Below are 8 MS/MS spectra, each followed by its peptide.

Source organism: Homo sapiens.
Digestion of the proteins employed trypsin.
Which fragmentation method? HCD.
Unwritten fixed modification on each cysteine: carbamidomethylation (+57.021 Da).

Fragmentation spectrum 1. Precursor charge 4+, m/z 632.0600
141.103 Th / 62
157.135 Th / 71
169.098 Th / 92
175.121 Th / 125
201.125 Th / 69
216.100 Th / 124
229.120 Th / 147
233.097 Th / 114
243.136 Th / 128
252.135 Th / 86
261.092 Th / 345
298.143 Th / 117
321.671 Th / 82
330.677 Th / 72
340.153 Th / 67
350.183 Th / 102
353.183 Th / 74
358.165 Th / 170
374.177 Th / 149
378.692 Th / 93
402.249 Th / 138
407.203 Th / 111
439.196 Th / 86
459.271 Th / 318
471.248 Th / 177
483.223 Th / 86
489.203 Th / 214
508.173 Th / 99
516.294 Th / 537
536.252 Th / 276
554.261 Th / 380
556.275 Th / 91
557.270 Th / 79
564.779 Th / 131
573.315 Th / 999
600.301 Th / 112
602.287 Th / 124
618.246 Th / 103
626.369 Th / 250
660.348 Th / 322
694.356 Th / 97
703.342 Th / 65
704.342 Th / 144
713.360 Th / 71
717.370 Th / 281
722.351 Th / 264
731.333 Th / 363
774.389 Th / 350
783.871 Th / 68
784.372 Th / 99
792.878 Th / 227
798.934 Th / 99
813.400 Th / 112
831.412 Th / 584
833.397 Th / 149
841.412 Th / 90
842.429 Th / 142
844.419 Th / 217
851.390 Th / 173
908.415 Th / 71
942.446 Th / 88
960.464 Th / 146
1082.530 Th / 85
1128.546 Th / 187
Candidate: MELDLELPPGTGGSPAEGGGSGGGGGLR (prob. 99%)
Modifications: none; Theoretical neutral mass: 2524.1864 Da; Intensity explained: 74%; Bond coverage: 18 of 27; From protein: PPP2R1A-PPP2R2A-interacting phosphatase regulator 1 (PABIR1, Q96E09); Location: 6-33; Order taken from the database: M1-E2, P9-S14, P15-A16, G25-L27
Peak labels:
mz,ion
573.32,y7
831.41,y11
516.29,y6
731.33,b6
774.39,y10
261.09,b2
660.35,y8
459.27,y5
717.37,y9
792.88,y20(2+)
844.42,b7
489.20,b4
1128.55,y14
471.25,int(ELDL)
358.17,int(ELD)
374.18,b3
229.12,int(LD)
960.46,y12
402.25,y4
564.78,y14(2+)
243.14,int(EL)
175.12,y1
602.29,b5
216.10,int(GTG)
298.14,int(PAE)
233.10,a2
813.40,y11-18
407.20,y11-18(2+)
350.18,y9-18(2+)
784.37,y20-17(2+)
378.69,y10-18(2+)
169.10,int(PA)
841.41,y21(2+)
942.45,y12-18
252.14,int(PPG)
321.67,y8-18(2+)
353.18,int(PPGT)
330.68,y8(2+)
201.13,int(LD-28)
783.87,y20-18(2+)
340.15,int(ELD-18)
703.34,a6
141.10,int(PA-28)

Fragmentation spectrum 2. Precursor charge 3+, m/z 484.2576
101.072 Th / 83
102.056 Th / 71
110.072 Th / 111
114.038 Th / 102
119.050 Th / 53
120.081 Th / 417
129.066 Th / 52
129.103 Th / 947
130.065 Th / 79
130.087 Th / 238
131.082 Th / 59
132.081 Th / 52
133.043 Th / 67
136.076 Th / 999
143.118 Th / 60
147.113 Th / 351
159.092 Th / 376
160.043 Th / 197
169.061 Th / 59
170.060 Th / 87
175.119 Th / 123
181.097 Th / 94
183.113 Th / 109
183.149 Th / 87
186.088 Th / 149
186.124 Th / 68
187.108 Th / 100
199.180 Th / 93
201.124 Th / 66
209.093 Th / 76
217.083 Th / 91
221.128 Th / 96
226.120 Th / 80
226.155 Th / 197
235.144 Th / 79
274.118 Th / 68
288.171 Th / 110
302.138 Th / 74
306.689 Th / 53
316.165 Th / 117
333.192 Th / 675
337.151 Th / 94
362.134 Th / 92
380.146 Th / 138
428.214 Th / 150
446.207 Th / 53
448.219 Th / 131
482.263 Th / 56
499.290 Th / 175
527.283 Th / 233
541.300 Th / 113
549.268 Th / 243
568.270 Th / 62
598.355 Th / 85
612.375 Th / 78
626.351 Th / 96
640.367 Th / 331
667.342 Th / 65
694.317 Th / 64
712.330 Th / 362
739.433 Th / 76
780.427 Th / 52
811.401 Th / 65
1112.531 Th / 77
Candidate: IPKSDVVYTDWK (prob. 99%)
Modifications: none; Theoretical neutral mass: 1449.7504 Da; Intensity explained: 64%; Bond coverage: 8 of 11; From protein: Alpha-1-acid glycoprotein 1 (ORM1, P02763); Location: 168-179; Order taken from the database: I1-K3, S4-D5
Peak labels:
mz,ion
136.08,imm Y
129.10,y1-18
333.19,y2
159.09,imm W
712.33,y5
147.11,y1
640.37,b6
549.27,y4
130.09,y1-17
527.28,int(PKSDV)
226.16,int(PK)
428.21,int(PKSD)
380.15,int(YTD)
448.22,y3
316.17,y2-17
541.30,b5
626.35,int(PKSDVV)
362.13,int(YTD-18)
217.08,int(TD)
183.15,a2
612.38,a6
1112.53,y9
739.43,b7
811.40,y6
694.32,y5-18

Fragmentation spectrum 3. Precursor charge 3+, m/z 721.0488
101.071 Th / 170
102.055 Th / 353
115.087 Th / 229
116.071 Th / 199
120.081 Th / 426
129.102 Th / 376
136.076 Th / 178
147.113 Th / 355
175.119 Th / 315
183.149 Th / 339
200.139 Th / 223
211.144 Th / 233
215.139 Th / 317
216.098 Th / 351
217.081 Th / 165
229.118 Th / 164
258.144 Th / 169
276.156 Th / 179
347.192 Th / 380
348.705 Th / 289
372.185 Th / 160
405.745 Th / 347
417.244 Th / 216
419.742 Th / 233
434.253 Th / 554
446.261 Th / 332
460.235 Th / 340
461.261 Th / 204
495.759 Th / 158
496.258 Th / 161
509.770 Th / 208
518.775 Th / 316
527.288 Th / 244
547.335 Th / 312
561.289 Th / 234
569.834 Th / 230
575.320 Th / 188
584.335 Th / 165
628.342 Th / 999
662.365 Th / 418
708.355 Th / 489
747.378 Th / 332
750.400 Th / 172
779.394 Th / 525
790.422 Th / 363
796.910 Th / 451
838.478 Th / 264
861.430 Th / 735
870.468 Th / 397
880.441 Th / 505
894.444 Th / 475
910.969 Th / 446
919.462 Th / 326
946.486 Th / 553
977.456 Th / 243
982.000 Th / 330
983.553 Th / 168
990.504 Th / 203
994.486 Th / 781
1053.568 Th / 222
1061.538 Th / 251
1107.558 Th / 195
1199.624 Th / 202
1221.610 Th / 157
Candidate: LRKDDPLTNLNTAFDVAEK isolated at M+1 (prob. 90%)
Modifications: none; Theoretical neutral mass: 2159.1222 Da; Intensity explained: 41%; Bond coverage: 13 of 18; From protein: Alpha-actinin-1 (ACTN1, P12814); Location: 196-214; Order taken from the database: L1-D5, P6-L7
Peak labels:
mz,ion
628.34,b5
994.49,y9
779.39,y7
880.44,y8
708.36,y6
120.08,imm F
347.19,y3
129.10,y1-18
147.11,y1
102.06,imm E
446.26,y4
518.78,b9-17(2+)
838.48,b7
527.29,b9(2+)
977.46,y9-17
561.29,y5
419.74,b7(2+)
1053.57,b9
461.26,b8-18(2+)
1107.56,y10
575.32,b10-17(2+)
276.16,y2
258.14,y2-18
1221.61,y11

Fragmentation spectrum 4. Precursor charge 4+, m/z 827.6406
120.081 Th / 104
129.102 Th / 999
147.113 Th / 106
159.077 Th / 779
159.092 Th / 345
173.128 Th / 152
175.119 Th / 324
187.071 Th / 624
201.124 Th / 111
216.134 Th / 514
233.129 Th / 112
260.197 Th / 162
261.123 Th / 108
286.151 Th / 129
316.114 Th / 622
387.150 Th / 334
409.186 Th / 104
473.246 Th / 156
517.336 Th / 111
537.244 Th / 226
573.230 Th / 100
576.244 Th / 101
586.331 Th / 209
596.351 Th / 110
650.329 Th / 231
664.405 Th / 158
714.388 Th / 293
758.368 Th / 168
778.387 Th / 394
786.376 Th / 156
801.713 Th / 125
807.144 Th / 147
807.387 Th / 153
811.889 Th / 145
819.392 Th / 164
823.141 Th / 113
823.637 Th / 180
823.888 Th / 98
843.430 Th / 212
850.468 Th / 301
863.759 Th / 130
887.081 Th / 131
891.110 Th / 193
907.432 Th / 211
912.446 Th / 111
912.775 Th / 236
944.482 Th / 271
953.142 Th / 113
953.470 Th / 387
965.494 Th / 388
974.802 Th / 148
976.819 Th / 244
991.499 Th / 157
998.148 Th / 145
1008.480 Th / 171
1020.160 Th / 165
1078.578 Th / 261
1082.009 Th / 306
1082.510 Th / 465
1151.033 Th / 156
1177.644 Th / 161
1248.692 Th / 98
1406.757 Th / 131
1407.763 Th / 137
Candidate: DAEAWFTSRTEELNREVAGHTEQLQM(ox)SR (prob. 90%)
Modifications: oxidation on M26; Theoretical neutral mass: 3306.5324 Da; Intensity explained: 49%; Bond coverage: 12 of 27; From protein: Keratin, type I cytoskeletal 19 (KRT19, P08727); Location: 266-293; Order taken from the database: D1-A2, F6-G19, M26-S27
Peak labels:
mz,ion
159.08,a2
187.07,b2
316.11,b3
1082.51,b19(2+) isotope
778.39,y6
159.09,imm W
387.15,b4
175.12,y1
1082.01,b19(2+)
714.39,y6-64
944.48,y8-64
912.78,y23(3+) isotope
650.33,y5
537.24,y4
843.43,y7-64
907.43,y7
586.33,y5-64
1008.48,y8
473.25,y4-64
998.15,y25(3+)
823.14,parent-18(4+)
912.45,y23(3+)
409.19,y3
120.08,imm F
573.23,b5

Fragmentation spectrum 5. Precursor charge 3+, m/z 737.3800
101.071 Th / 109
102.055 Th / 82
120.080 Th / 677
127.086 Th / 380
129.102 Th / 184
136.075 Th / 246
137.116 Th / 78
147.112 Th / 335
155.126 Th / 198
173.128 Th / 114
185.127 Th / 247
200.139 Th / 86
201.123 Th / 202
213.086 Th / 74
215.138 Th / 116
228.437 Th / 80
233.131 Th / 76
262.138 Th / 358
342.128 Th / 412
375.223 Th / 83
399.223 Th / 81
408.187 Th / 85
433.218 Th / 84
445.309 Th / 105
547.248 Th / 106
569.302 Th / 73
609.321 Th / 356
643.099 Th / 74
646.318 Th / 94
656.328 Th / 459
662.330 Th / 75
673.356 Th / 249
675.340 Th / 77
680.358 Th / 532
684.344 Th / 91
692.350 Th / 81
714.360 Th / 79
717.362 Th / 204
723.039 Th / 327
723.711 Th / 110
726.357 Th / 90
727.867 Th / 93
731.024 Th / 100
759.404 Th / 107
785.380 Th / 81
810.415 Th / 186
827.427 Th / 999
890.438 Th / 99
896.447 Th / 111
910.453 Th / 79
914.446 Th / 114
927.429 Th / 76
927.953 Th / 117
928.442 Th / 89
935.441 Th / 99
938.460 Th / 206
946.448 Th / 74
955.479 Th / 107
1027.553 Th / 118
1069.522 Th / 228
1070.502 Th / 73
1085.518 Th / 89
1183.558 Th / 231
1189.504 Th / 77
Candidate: EREQIK(carb)SLNNQFASFIDK (prob. 95%)
Modifications: carbamylation on K6; Theoretical neutral mass: 2209.1127 Da; Intensity explained: 53%; Bond coverage: 12 of 17; From protein: Keratin, type II cytoskeletal 1 (KRT1, P04264); Location: 180-197; Order taken from the database: E1-I5, S14-F15
Peak labels:
mz,ion
827.43,b6
120.08,imm F
680.36,y6
656.33,b5
262.14,y2
609.32,y5
147.11,y1
1183.56,y10
1069.52,y9
938.46,y8-17
201.12,int(SL)
810.42,b6-17
129.10,y1-18
1027.55,b8
914.45,b7
173.13,int(SL-28)
896.45,b7-18
101.07,imm Q
955.48,y8
375.22,y3
102.06,a1
692.35,b11(2+)

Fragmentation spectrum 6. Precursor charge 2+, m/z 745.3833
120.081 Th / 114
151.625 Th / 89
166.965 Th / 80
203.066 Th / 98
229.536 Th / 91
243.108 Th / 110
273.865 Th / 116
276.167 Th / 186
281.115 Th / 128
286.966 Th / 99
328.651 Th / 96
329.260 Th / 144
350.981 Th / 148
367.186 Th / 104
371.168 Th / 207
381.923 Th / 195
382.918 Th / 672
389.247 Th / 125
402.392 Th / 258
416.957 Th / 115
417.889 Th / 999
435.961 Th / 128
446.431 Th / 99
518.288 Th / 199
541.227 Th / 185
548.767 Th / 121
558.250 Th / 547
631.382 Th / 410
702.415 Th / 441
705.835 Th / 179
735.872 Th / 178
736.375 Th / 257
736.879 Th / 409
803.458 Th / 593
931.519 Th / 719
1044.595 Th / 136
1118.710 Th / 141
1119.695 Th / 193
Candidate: SDQNLQTALELTR isolated at M+1 (prob. 90%)
Modifications: none; Theoretical neutral mass: 1487.7580 Da; Intensity explained: 50%; Bond coverage: 9 of 12; From protein: Importin-7 (IPO7, O95373); Location: 490-502; Order taken from the database: S1-D2, Q3-N4, T12-R13
Peak labels:
mz,ion
931.52,y8
803.46,y7
558.25,b5
702.42,y6
631.38,y5
736.88,parent-17(2+) isotope
736.38,parent-17(2+)
518.29,y4
276.17,y2
541.23,b5-17
735.87,parent-18(2+)
1044.60,y9
389.25,y3
243.11,int(QN)
203.07,b2

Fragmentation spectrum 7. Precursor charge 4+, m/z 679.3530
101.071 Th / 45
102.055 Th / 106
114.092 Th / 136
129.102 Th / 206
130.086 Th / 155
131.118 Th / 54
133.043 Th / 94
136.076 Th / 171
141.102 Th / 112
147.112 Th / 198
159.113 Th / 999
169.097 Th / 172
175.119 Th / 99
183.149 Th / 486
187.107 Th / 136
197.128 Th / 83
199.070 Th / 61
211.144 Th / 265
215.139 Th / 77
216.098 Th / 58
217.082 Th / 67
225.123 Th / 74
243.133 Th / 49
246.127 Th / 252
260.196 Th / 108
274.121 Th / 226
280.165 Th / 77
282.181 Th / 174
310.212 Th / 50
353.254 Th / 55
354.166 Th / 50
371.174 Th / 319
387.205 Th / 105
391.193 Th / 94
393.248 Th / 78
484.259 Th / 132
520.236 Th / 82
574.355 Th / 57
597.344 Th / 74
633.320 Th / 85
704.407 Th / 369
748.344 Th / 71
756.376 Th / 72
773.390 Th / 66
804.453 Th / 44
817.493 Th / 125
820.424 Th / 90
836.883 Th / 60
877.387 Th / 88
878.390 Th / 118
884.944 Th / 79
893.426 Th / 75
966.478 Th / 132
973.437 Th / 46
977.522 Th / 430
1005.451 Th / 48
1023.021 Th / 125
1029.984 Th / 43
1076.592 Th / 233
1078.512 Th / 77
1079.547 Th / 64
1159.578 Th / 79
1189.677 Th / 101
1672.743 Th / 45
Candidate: SVPLCILYEKYRDCLTESNLIK (prob. 99%)
Modifications: only the fixed ones; Theoretical neutral mass: 2713.3819 Da; Intensity explained: 44%; Bond coverage: 11 of 21; From protein: Protein-glutamine gamma-glutamyltransferase 2 (TGM2, P21980); Location: 541-562; Order taken from the database: S1-V2, P3-L4, C5-I6, Y11-L15, T16-E17, S18-L20
Peak labels:
mz,ion
159.11,a2
371.17,int(PLC)
129.10,y1-18
147.11,y1
169.10,b2-18
136.08,imm Y
130.09,y1-17
187.11,b2
484.26,int(PLCI)
966.48,y15(2+)
1023.02,y16(2+)
260.20,y2
102.06,imm E
387.21,int(LCI)
133.04,imm C(cam)
820.42,y13(2+)
1159.58,y18(2+)
884.94,y14(2+)
597.34,int(PLCIL)
756.38,y12(2+)
773.39,y18(3+)
574.36,y5
310.21,int(VPL)
804.45,y7

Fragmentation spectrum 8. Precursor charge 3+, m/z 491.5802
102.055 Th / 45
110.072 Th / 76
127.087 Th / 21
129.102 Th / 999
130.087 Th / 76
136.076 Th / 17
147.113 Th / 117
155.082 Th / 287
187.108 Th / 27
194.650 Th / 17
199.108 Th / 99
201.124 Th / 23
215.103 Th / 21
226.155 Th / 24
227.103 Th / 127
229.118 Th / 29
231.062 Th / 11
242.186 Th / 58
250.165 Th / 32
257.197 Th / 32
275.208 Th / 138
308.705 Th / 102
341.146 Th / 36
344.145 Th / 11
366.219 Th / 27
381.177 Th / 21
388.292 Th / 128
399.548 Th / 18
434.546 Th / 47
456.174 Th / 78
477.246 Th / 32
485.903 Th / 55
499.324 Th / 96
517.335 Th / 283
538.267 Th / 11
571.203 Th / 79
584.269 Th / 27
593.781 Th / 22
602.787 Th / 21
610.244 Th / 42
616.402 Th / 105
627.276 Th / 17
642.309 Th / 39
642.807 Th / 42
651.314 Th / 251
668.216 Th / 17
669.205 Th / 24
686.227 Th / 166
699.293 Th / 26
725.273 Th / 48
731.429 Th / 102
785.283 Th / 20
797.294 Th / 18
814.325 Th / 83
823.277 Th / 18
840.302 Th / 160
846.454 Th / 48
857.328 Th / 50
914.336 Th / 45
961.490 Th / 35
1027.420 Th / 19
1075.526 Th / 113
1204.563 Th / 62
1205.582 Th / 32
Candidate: (carb)-KPENDDDVEIKK (prob. 99%)
Modifications: carbamylation on the N-terminus; Theoretical neutral mass: 1471.7155 Da; Intensity explained: 84%; Bond coverage: 11 of 11; From protein: Zinc transporter ZIP6 (SLC39A6, Q13433); Location: 457-468; Order taken from the database: none
Peak labels:
mz,ion
129.10,y1-18
517.34,y4
651.31,y11(2+)
686.23,int(PENDDD)
840.30,b7-17
275.21,y2
388.29,y3
227.10,int(PE)
147.11,y1
1075.53,y9
616.40,y5
731.43,y6
308.71,y5(2+)
199.11,int(PE-28)
499.32,y4-18
571.20,int(PENDD)
456.17,int(PEND)
130.09,y1-17
1204.56,y10
242.19,int(IK)
485.90,parent-17(3+)
857.33,b7
725.27,b6-17
846.45,y7
434.55,y11(3+)
102.06,imm E
642.81,y11-17(2+)
610.24,b5-17
642.31,y11-18(2+)
341.15,int(PEN)
961.49,y8
257.20,y2-18
250.17,y4-18(2+)
229.12,int(VE)
187.11,int(DV-28)
366.22,y6(2+)
201.12,int(VE-28)
593.78,y10-18(2+)
602.79,y10(2+)
381.18,b3-17
215.10,int(DV)
627.28,b5
194.65,y3(2+)
344.15,int(DVE)
538.27,y9(2+)
231.06,int(DD)